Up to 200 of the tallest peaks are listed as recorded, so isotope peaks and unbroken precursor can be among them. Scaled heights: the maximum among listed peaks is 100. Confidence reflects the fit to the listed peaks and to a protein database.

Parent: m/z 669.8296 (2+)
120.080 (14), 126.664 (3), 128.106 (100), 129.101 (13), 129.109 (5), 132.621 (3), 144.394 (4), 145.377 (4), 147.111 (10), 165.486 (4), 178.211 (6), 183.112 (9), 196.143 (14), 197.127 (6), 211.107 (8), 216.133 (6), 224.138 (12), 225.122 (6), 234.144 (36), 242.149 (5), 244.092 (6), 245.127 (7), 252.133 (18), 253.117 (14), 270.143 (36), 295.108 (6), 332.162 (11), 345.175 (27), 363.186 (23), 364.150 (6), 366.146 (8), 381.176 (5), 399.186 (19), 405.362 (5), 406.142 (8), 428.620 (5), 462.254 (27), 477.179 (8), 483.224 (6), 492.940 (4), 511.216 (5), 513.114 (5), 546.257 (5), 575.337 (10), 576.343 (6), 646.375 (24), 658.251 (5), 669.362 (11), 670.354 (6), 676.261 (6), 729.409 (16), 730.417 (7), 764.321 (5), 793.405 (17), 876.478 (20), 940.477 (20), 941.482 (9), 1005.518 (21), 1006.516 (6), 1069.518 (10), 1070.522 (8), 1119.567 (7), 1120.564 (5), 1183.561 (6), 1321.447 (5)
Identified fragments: 147.11 y1 +K; 234.14 y2 +S; 363.19 y3 +E; 462.25 y4 +V; 575.34 y5 +L; 646.38 y6 +A; 793.41 y7 +M(+15.99); 940.48 y8 +F; 1069.52 y9 +E; 1183.56 y10 +N; 270.14 b2 +(+42.01)-IN; 399.19 b3 +E; 546.26 b4 +F; 764.32 b6 +M(+15.99)A; 129.10 y1-H2O; 216.13 y2-H2O; 345.18 y3-H2O; 729.41 y7-CH4SO; 876.48 y8-CH4SO; 1005.52 y9-CH4SO; 1119.57 y10-CH4SO; 252.13 b2-H2O; 253.12 b2-NH3; 381.18 b3-H2O; 676.26 b5-NH3; 128.11 a1; 242.15 a2; 244.09 NE internal; 295.11 FM(+15.99) internal; 332.16 M(+15.99)AL internal; 366.15 FM(+15.99)A internal; 120.08 F immonium; 129.11 a1 13C; 576.34 y5 13C; 730.42 y7-CH4SO 13C; 941.48 y8 13C; 1006.52 y9-CH4SO 13C; 1070.52 y9 13C; 1120.56 y10-CH4SO 13C
Call: (+42.01)-INEFM(+15.99)ALVESK, 0.75 / none of these, 0.25
Measured neutral mass: 1337.645 Da

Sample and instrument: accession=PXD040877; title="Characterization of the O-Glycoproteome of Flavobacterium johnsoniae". The sample was obtained from Flavobacterium johnsoniae UW101. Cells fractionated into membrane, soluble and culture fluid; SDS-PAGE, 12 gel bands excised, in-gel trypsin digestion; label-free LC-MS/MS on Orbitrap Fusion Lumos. Conditions of this sample: strain: UW101; material: soluble fraction; extract: SDS-PAGE gel bands, trypsin digest. Digestion protease: trypsin. Which instrument? Orbitrap Fusion Lumos.